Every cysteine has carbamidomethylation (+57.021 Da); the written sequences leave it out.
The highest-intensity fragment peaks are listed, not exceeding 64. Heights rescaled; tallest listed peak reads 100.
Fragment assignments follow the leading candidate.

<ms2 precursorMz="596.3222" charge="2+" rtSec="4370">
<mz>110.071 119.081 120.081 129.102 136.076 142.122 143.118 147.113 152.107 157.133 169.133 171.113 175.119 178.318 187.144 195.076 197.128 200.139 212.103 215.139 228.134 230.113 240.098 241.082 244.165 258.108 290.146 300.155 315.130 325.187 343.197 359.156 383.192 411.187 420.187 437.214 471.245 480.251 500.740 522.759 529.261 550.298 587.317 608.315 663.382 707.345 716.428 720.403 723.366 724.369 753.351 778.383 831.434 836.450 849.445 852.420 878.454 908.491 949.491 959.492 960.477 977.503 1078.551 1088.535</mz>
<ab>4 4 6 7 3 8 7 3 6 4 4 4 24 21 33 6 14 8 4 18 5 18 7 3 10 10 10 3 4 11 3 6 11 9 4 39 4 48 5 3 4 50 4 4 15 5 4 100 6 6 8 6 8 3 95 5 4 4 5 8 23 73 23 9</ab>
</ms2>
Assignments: {"720.403": "y6", "849.445": "y7", "977.503": "y8", "550.298": "y4", "480.251": "y8-H2O(2+)", "437.214": "y3", "187.144": "a2", "175.119": "y1", "960.477": "y8-NH3", "1078.551": "y9", "230.113": "int TQ", "215.139": "b2", "663.382": "y5", "197.128": "b2-H2O", "325.187": "b3-H2O", "290.146": "y2", "258.108": "int QE", "831.434": "y7-H2O", "959.492": "y8-H2O", "143.118": "int GL-CO", "240.098": "int QE-H2O", "359.156": "int TQE", "120.081": "imm F", "171.113": "int GL", "420.187": "y3-NH3", "315.130": "int QEG", "212.103": "int TQ-H2O", "529.261": "b5", "587.317": "prec-H2O(2+)", "300.155": "int EGL", "343.197": "b3"}
Leading candidate: LTQEGLLFDR (almost certain, 99%)
Modifications: none
Chemical formula: C53H86N14O17
Monoisotopic mass: 1190.6295 Da
Precursor mass error: +0.3 ppm
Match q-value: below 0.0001

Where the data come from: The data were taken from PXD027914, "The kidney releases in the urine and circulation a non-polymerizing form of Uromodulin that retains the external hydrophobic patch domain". The sample: organism: Homo sapiens; method: Orbitrap Fusion Lumos, trypsin digest, EThcD. Proteins were proteolysed with trypsin. Note that fragmentation was by HCD.